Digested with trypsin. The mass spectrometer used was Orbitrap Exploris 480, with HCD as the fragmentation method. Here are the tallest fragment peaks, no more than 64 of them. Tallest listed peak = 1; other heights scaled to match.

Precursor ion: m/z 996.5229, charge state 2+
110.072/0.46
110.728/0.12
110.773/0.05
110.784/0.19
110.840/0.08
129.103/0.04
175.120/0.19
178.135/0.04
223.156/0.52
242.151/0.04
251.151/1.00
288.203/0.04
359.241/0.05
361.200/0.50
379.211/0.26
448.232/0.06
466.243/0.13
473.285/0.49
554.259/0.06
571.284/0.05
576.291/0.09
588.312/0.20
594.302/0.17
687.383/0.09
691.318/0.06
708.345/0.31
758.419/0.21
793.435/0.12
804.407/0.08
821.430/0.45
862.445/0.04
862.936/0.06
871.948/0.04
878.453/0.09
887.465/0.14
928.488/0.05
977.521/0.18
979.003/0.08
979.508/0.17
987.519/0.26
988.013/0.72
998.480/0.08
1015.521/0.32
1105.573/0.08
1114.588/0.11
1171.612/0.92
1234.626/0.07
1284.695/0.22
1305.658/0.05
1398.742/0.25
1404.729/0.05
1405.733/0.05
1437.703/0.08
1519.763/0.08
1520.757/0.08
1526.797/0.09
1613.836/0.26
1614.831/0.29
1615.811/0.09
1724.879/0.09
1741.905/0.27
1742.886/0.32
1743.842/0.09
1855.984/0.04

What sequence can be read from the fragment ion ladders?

The precursor has m/z 996.5229 and charge 2+, which gives a neutral mass of 1991.031 Da.

We read the y series from the C-terminus, starting from water plus a proton (19.018):
y1 175.120: +156.102 = R
y2 288.203: +113.083 = L/I
y3 359.241: +71.038 = A
y4 473.285: +114.044 = N
y5 588.312: +115.027 = D
y6 687.383: +99.071 = V
y7 758.419: +71.036 = A
y8 887.465: +129.046 = E
y9 1015.521: +128.056 = Q
y10 1114.588: +99.067 = V
y11 1171.612: +57.024 = G
y12 1284.695: +113.083 = L/I
y13 1398.742: +114.047 = N
y14 1526.797: +128.055 = Q
y15 1613.836: +87.039 = S
y16 1741.905: +128.069 = Q
From the last y ion to the whole peptide (MH+): 250.13 = a gap, perhaps H + L/I

Start at 1.007 (a proton) and follow the b series from the N-terminus:
b2 251.151: +250.144 = a gap, perhaps H + L/I
b3 379.211: +128.060 = Q
b4 466.243: +87.032 = S
b5 594.302: +128.059 = Q
b6 708.345: +114.043 = N
b7 821.430: +113.085 = L/I
b8 878.453: +57.023 = G
b9 977.521: +99.068 = V
b10 1105.573: +128.052 = Q
b11 1234.626: +129.053 = E
b12 1305.658: +71.032 = A
b13 1404.729: +99.071 = V
b14 1519.763: +115.034 = D

From these steps alone: [gap 250.144]QSQNLGVQEAVDNALR. Read L as L or I.

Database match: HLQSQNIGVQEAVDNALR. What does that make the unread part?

250.144 Da is HL, whose residues add up to 250.143.
Its calculated mass is 1991.018 Da, and the precursor gives 1991.031.

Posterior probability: 99%
Annotation: y(1) at 175.12, y(2) at 288.20, y(3) at 359.24, y(4) at 473.29, y(5) at 588.31, y(6) at 687.38, y(7) at 758.42, y(8) at 887.47, y(9) at 1015.52, y(10) at 1114.59, y(11) at 1171.61, y(12) at 1284.70, y(13) at 1398.74, y(14) at 1526.80, y(15) at 1613.84, y(16) at 1741.91, b(2) at 251.15, b(3) at 379.21, b(4) at 466.24, b(5) at 594.30, b(6) at 708.35, b(7) at 821.43, b(8) at 878.45, b(9) at 977.52, b(10) at 1105.57, b(11) at 1234.63, b(12) at 1305.66, b(13) at 1404.73, b(14) at 1519.76, y(5)-17 at 571.28, y(16)-17 at 1724.88, y(16)-18^2 at 862.45, y(16)-17^2 at 862.94, b(3)-18 at 361.20, b(4)-18 at 448.23, b(5)-18 at 576.29, b(6)-17 at 691.32, b(7)-17 at 804.41, a(2) at 223.16, a(7) at 793.44, precursor-18^2 at 987.52, precursor-17^2 at 988.01, int(LQ) at 242.15, imm H at 110.07, b(13) M+1 at 1405.73, b(14) M+1 at 1520.76, y(15) M+1 at 1614.83